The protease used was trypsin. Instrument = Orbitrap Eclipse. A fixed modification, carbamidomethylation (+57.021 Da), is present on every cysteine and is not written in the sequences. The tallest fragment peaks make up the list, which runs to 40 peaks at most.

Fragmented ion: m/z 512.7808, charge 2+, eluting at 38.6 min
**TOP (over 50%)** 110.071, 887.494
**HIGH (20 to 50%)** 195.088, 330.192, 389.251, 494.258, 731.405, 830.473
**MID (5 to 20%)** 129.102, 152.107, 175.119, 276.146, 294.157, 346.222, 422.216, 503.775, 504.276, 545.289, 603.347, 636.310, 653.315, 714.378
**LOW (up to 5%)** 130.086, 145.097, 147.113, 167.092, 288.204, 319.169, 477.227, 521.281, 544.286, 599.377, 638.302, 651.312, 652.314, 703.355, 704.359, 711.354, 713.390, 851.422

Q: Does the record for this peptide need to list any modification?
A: The answer is no.

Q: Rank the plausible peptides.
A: HGVQVDTLR - 0.99

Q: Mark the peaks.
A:
110.071,H immonium
167.092,a2
175.119,y1
195.088,b2
276.146,b3-H2O
288.204,y2
294.157,b3
389.251,y3
422.216,b4
503.775,precursor-H2O^2
504.276,y4
521.281,b5
603.347,y5
636.310,b6
713.390,y6-H2O
714.378,y6-NH3
731.405,y6
830.473,y7
887.494,y8

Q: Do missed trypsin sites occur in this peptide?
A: No site was missed.

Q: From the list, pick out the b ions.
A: b2, b3, b4, b5 and b6.

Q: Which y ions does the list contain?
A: y1, y2, y3, y4, y5, y6, y7 and y8.

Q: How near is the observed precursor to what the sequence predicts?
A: Computed m/z 512.7803, giving +0.9 ppm error.